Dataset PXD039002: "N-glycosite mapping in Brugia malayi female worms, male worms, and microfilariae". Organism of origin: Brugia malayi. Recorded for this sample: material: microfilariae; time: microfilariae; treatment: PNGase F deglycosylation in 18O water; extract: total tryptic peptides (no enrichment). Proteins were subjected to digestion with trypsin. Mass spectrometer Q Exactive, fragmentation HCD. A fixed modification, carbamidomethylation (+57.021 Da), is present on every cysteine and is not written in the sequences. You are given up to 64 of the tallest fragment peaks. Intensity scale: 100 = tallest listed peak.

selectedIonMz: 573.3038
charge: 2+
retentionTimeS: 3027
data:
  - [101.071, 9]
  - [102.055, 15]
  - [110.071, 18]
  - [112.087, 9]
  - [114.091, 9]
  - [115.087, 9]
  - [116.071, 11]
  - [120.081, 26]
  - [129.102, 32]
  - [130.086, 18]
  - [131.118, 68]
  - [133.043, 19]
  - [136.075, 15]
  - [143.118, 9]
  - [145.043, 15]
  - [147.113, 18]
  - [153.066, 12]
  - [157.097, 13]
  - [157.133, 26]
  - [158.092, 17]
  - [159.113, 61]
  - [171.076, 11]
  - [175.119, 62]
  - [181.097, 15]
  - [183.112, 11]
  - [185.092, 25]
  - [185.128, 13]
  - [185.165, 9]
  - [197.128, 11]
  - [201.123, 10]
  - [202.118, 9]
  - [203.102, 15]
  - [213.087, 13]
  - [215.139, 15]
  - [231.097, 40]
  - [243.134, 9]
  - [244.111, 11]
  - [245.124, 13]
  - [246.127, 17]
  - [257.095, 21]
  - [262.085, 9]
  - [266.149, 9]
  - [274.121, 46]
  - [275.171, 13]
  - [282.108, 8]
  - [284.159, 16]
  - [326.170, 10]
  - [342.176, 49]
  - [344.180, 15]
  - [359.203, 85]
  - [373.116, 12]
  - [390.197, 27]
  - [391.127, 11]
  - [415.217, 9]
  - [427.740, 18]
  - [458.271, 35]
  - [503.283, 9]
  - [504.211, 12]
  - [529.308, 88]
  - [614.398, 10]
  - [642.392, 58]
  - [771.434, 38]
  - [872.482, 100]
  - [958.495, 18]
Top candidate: LCTEIAVPSR
Assignment confidence: 99%
Elemental formula: C48H84N14O16S
Calculated mass: 1144.5910 Da
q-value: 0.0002
Protein's organism: Brugia malayi
Precursor neutral mass: 1144.593 Da
Fragment assignments: E immonium = 102.055 | R-NH3 immonium = 112.087 | C(cam) immonium = 133.043 | internal PS-CO = 157.097 | internal IA-CO = 157.133 | y1-NH3 = 158.092 | y1 = 175.119 | internal PS = 185.092 | internal IA = 185.128 | internal VP = 197.128 | internal TE-CO = 203.102 | internal TE-H2O = 213.087 | internal EI-CO = 215.139 | internal TE = 231.097 | internal EI = 243.134 | y2-NH3 = 245.124 | a2 = 246.127 | internal CT = 262.085 | internal VPS-H2O = 266.149 | b2 = 274.121 | internal VPS = 284.159 | internal TEI-H2O = 326.170 | y3-NH3 = 342.176 | internal TEI = 344.180 | y3 = 359.203 | internal CTE-H2O = 373.116 | internal CTE = 391.127 | internal TEIA = 415.217 | y8-H2O(2+) = 427.740 | y4 = 458.271 | b4 = 504.211 | y5 = 529.308 | y6 = 642.392 | y7 = 771.434 | y8 = 872.482